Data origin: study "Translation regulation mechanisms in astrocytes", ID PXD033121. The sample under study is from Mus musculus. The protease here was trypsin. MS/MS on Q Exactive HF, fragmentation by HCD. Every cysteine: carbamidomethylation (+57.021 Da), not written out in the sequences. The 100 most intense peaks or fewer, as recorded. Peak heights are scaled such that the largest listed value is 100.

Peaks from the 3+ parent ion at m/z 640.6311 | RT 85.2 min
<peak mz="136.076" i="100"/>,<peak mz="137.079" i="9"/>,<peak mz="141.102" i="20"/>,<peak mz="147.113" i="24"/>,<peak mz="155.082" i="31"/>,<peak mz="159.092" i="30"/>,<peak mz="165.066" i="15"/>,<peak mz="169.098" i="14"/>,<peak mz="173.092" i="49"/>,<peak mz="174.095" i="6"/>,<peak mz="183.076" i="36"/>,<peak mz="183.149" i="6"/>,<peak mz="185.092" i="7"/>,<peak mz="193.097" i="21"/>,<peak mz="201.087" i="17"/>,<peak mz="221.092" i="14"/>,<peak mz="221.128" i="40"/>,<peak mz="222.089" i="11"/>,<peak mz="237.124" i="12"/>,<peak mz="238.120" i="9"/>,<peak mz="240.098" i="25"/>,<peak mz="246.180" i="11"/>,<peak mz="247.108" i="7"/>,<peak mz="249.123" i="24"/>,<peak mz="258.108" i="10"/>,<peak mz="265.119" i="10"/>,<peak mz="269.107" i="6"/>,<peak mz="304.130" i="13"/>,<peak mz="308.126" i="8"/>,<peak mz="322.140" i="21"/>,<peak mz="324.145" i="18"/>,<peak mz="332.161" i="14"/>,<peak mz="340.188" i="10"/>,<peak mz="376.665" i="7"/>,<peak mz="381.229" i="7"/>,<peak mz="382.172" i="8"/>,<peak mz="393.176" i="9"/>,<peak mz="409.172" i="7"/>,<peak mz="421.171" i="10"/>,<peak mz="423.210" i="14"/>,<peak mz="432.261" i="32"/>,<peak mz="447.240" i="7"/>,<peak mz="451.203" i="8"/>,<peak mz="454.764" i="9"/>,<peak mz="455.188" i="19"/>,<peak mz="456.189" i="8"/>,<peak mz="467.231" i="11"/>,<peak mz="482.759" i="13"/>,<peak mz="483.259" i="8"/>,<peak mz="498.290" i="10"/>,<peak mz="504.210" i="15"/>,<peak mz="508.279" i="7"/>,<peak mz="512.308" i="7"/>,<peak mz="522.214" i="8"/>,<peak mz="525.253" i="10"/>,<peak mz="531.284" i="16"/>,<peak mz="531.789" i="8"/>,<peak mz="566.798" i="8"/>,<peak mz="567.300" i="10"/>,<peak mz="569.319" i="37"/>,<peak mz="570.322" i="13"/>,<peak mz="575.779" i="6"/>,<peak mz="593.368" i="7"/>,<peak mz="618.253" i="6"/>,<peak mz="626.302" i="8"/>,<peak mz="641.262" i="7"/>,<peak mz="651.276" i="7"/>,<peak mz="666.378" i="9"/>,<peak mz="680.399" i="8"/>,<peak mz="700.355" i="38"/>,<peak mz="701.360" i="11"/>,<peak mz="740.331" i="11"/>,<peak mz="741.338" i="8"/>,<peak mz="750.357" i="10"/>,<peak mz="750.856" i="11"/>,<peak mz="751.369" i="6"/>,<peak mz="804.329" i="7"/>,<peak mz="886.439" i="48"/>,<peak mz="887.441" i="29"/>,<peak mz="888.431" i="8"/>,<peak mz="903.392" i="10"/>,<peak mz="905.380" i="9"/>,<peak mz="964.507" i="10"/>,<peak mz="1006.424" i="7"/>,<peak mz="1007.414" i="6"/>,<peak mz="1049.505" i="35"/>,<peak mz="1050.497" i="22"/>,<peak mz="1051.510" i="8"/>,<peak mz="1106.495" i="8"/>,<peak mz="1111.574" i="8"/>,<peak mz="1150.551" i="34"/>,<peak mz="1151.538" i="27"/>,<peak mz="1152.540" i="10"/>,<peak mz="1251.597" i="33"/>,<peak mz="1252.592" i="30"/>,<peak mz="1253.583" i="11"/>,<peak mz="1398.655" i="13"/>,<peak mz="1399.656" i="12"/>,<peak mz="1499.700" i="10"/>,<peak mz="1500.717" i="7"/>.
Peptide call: (ac)-ASGYTFTTYWMHWVK
Posterior probability: 0.85
Modified residues: acetylation on the N-terminus
Chemical formula: C93H122N20O23S
Precursor error: +0.1 ppm
Share of listed intensity explained: 69%
Protein match: ScFv 6H8 protein (scFv 6H8, Q7TQM2)
Taxon: Mus musculus
Order not fixed by the main ion series: A1-S2
Peak assignments:
* 136.076 = Imm-Y
* 137.079 = Imm-Y iso1
* 147.113 = y1
* 159.092 = Imm-W
* 173.092 = a2
* 174.095 = a2 iso1
* 183.076 = b2-H2O
* 193.097 = int GY-CO
* 201.087 = b2
* 221.092 = int GY
* 221.128 = int TF-CO
* 237.124 = int YT-CO
* 240.098 = b3-H2O
* 246.180 = y2
* 247.108 = int YT-H2O
* 249.123 = int TF
* 258.108 = b3
* 265.119 = int YT
* 269.107 = int MH
* 304.130 = int GYT-H2O
* 308.126 = int SGY
* 322.140 = int GYT
* 324.145 = int HW
* 393.176 = a4
* 409.172 = int SGYT
* 421.171 = b4
* 423.210 = int HWV
* 432.261 = y3
* 455.188 = int WMH
* 456.189 = int WMH iso1
* 504.210 = b5-H2O
* 522.214 = b5
* 525.253 = y7^2
* 569.319 = y4
* 570.322 = y4 iso1
* 575.779 = y8^2
* 618.253 = int YWMH
* 626.302 = y9^2
* 641.262 = int WMHW
* 651.276 = b6-H2O
* 700.355 = y5
* 701.360 = y5 iso1
* 750.357 = y11^2
* 750.856 = y11^2 iso1
* 886.439 = y6
* 887.441 = y6 iso1
* 1049.505 = y7
* 1150.551 = y8
* 1251.597 = y9
* 1252.592 = y9 iso1
* 1398.655 = y10
* 1399.656 = y10 iso1
* 1499.700 = y11
* 1500.717 = y11 iso1